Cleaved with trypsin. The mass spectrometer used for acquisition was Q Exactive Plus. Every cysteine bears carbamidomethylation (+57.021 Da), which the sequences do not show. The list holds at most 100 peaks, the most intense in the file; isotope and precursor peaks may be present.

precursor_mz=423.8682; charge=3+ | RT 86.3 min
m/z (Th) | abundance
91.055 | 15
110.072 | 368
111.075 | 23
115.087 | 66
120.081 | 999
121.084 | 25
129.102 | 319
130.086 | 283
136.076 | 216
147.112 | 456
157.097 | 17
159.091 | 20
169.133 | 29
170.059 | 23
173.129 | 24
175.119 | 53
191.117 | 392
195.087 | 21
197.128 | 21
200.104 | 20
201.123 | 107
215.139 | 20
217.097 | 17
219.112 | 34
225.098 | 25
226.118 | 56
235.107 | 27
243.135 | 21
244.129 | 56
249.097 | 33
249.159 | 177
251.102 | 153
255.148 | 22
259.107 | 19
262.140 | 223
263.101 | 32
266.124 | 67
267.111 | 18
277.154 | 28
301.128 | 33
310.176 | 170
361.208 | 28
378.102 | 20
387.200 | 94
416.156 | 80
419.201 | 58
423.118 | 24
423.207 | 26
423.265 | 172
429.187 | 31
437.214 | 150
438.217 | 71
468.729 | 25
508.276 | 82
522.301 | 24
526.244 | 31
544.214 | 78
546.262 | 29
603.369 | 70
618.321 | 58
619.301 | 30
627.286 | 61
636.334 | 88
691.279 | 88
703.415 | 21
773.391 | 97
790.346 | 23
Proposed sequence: AFDYHQFVDK
Confidence: 99%
Modified residues: none | Theoretical neutral mass: 1268.5826 Da | Bond coverage: 8 of 9 | Order taken from the database: A1-F2
Fragment assignments:
120.081: imm F
147.112: y1
191.117: a2
110.072: imm H
129.102: y1-18
130.086: y1-17
262.140: y2
136.076: imm Y
773.391: y6
387.200: y6^2
636.334: y5
508.276: y4
416.156: int DYH
544.214: int DYHQ
266.124: int HQ
618.321: y5-18
244.129: y2-18
219.112: b2
301.128: int YH
263.101: int FD
526.244: y8^2
429.187: int YHQ
619.301: y5-17
361.208: y3
235.107: int FD-28
121.084: imm F iso1
468.729: y7^2
111.075: imm H iso1